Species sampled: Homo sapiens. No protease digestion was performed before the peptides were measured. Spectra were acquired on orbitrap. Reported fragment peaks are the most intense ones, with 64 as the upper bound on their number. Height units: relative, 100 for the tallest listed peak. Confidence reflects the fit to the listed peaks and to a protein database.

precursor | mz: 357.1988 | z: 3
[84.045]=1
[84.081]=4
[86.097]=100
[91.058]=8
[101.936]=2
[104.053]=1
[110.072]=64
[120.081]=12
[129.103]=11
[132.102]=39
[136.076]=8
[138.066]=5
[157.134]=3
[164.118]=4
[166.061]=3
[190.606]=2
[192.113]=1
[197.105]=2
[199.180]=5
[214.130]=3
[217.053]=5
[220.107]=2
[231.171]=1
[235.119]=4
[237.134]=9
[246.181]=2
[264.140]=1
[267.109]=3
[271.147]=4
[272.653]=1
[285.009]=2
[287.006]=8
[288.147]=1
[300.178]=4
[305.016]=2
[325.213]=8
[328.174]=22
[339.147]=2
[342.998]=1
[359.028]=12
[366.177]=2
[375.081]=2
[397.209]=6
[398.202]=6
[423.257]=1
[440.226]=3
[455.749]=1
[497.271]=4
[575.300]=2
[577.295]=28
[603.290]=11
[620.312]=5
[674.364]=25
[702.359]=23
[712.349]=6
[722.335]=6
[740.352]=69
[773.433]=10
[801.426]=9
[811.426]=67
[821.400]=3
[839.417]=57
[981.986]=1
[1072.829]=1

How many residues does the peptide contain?
Length: 9 residues.

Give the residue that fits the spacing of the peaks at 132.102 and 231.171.
The residue matching the gap of 99.069 is valine (V), residue mass 99.068.

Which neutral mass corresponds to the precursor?
The value is 1068.575 Da, the product of (m/z − 1.00728) and 3.

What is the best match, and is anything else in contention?
HPARDYVVL
Confidence: 95%

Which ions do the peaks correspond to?
immonium L/I at 86.10, b6 at 740.35, a7 at 811.43, immonium H at 110.07, b7 at 839.42, y1 at 132.10, PARDYV internal at 702.36, PARDY internal at 603.29, immonium Y at 136.08, a6 at 712.35, b6-H2O at 722.34, b2 at 235.12, b7-H2O at 821.40, PARD internal at 440.23, y2 at 231.17, b3-H2O at 288.15

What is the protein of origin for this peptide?
Rho GTPase-activating protein 7 (DLC1, Q96QB1), residues 1422 to 1430.

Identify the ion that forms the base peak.
The peak at m/z 86.097 comes from immonium L/I, that is, the immonium ion of leucine or isoleucine.

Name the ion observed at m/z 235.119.
For m/z 235.119, the assignment is b2: the first 2 residues (HP), charge 1+.

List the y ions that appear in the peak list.
y1 and y2.